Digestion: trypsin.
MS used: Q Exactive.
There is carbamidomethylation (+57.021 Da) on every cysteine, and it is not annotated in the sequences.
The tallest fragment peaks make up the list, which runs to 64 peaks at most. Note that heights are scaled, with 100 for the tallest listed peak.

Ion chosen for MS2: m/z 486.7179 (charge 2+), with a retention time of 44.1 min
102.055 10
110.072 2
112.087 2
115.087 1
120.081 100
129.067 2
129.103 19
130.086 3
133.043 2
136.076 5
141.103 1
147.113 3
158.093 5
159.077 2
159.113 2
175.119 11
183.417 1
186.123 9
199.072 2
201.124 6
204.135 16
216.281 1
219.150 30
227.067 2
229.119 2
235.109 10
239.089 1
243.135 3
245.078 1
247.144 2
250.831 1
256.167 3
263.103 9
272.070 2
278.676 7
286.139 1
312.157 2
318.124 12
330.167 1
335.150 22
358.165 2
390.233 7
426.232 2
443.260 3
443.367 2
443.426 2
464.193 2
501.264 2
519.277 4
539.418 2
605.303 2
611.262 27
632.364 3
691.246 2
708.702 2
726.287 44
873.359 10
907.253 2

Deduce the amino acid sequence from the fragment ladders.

The neutral mass is 971.421 Da for the 2+ precursor at m/z 486.7179.

y series from the C-terminal end, starting value H2O + H+ (19.018):
y1 175.119: +156.101 = R
y2 335.150: +160.031 = C(+57.02)
y3 464.193: +129.043 = E
y4 611.262: +147.069 = F
y5 726.287: +115.025 = D
y6 873.359: +147.072 = F
From the last y ion to the whole peptide (MH+): 99.07 = V

Match = VFDFECR, mass (calc.) = 971.417 Da.

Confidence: 99%
Peak assignments: Imm-F at 120.081 | y5 at 726.287 | a2 at 219.150 | y4 at 611.262 | y2 at 335.150 | y2-NH3 at 318.124 | y1 at 175.119 | y6 at 873.359 | Imm-E at 102.055 | internal FD-CO at 235.109 | internal FD at 263.103 | y1-NH3 at 158.093 | Imm-C(cam) at 133.043 | Imm-R-NH3 at 112.087 | b2 at 247.144 | y3 at 464.193